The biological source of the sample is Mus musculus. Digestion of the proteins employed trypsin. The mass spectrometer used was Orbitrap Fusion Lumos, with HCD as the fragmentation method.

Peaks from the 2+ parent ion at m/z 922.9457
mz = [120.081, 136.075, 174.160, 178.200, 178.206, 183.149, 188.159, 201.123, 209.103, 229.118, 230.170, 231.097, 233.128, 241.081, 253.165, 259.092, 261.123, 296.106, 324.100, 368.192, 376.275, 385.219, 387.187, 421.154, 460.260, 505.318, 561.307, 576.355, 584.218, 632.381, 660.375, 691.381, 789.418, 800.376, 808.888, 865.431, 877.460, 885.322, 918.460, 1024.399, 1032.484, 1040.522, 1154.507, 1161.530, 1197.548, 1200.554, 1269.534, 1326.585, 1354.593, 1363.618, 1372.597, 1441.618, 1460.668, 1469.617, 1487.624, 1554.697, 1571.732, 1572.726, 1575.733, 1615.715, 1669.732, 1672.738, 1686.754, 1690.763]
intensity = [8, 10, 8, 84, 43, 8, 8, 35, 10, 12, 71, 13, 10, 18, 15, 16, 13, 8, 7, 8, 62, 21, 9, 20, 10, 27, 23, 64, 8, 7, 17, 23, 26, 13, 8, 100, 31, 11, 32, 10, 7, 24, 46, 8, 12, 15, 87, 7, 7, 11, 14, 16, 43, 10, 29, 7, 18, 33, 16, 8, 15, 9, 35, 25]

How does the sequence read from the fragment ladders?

Since the precursor at m/z 922.9457 has charge 2+, its neutral mass is 1843.877 Da.

y ladder, starting at 19.018 for water plus a proton, read from the C-terminus:
y1 376.275: +357.257 = K(+229.16)
y2 505.318: +129.043 = E
y3 576.355: +71.037 = A
y4 691.381: +115.026 = D
y5 877.460: +186.079 = W
y6 1040.522: +163.062 = Y
y7 1200.554: +160.032 = C(+57.02)
y8 1363.618: +163.064 = Y
y9 1460.668: +97.050 = P
Last y ion to whole peptide (MH+): 384.22 = an unresolved gap

b series, read from the N-terminus, beginning at a proton (1.007):
b2 229.118: +228.111 = maybe D + L/I, or E + V, or M + P; order not shown
b3 385.219: +156.101 = R
b? 1154.507: +769.288 = an unresolved gap
b? 1269.534: +115.027 = D
b? 1469.617: +200.083 = maybe A + E; order not shown
What is left from the last b ion to MH+ less water: 357.26 = K(+229.16)

Partial sequence: [228.111 Da]RPYC[Carbamidomethyl]YWDAEK[TMT6plex].

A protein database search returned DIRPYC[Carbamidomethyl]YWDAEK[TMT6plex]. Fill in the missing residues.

The gap of 228.111 is DI, calculated 228.111.
Its calculated mass is 1843.877 Da, and the precursor gives 1843.877.

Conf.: 0.99
Ion assignments: 136.075 = imm. Y, 201.123 = a2, 229.118 = b2, 230.170 = intact tag, 233.128 = internal PY-CO, 261.123 = internal PY, 296.106 = internal YC[Carbamidomethyl]-CO, 324.100 = internal YC[Carbamidomethyl], 368.192 = b3-NH3, 376.275 = y1, 385.219 = b3, 421.154 = internal PYC[Carbamidomethyl], 505.318 = y2, 576.355 = y3, 584.218 = internal PYC[Carbamidomethyl]Y, 691.381 = y4, 800.376 = y10-NH3(2+), 808.888 = y10(2+), 865.431 = y11(2+), 877.460 = y5, 885.322 = internal PYC[Carbamidomethyl]YWD, 1040.522 = y6, 1154.507 = b8, 1200.554 = y7, 1269.534 = b9, 1363.618 = y8, 1441.618 = a11, 1460.668 = y9, 1469.617 = b11